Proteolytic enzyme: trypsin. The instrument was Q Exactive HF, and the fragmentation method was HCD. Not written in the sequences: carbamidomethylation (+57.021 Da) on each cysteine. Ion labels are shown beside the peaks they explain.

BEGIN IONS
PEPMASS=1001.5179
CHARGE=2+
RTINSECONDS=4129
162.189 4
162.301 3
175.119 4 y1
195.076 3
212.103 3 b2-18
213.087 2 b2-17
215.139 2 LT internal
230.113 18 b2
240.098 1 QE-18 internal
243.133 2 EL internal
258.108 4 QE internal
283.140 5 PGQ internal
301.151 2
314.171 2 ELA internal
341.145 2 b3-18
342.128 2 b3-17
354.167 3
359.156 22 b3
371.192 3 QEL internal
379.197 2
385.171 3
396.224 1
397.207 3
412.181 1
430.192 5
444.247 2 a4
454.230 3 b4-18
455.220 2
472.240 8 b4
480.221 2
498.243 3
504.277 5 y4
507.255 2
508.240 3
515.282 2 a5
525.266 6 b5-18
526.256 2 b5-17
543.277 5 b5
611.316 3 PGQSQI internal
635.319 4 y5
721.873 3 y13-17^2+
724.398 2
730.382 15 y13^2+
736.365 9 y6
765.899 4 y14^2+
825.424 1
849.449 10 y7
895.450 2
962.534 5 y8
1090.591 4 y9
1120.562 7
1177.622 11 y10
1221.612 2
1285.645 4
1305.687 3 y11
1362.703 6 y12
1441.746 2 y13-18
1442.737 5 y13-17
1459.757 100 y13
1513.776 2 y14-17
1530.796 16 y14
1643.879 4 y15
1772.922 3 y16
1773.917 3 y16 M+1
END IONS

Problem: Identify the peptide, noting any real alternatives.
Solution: TQELAPGQSQILTMTIDR
How sure: 0.99

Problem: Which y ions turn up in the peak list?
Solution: y1, y4, y5, y6, y7, y8, y9, y10, y11, y12, y13, y14, y15 and y16.

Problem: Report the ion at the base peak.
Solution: mz=1459.757; ion=y13; description=the last 13 residues (PGQSQILTMTIDR), charge 1+

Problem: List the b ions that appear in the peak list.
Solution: b2, b3, b4 and b5.

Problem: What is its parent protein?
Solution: Exo-1,4-beta glucosidase (PBR_0352, D8DY03), residues 705 to 722.